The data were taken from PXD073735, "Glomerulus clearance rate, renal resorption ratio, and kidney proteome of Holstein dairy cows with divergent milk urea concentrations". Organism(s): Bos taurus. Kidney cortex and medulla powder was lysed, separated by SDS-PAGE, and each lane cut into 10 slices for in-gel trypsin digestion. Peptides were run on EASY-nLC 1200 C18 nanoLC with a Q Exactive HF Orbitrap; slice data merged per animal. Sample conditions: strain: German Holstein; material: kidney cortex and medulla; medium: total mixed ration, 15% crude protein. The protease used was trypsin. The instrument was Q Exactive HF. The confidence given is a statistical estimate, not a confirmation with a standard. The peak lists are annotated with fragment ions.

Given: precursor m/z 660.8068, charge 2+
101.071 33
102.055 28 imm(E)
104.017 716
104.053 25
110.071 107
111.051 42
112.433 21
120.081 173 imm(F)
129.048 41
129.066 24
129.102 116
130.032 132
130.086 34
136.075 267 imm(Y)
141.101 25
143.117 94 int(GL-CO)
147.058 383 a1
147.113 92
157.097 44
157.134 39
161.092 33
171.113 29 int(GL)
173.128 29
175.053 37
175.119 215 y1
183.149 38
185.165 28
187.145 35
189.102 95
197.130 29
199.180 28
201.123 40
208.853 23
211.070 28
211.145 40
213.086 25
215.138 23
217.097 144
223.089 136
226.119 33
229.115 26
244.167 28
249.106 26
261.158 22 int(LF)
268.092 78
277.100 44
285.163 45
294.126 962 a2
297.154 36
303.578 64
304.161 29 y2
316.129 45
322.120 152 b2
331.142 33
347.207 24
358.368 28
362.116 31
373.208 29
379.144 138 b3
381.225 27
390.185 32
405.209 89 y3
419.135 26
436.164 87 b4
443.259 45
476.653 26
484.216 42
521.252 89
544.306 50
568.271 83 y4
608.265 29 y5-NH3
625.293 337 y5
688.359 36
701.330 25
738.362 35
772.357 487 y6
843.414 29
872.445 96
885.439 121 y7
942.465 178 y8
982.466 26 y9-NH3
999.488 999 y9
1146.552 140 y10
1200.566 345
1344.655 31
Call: C(pam)FGGLFGYTER
Est. probability: 0.99
Competing matches: none
Calculated mass: 1319.5969 Da; Precursor error: +1.7 ppm; Intensity explained: 57%; Cleavages seen: 10 of 10; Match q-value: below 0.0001; Species: Bos taurus; Order taken from the database: none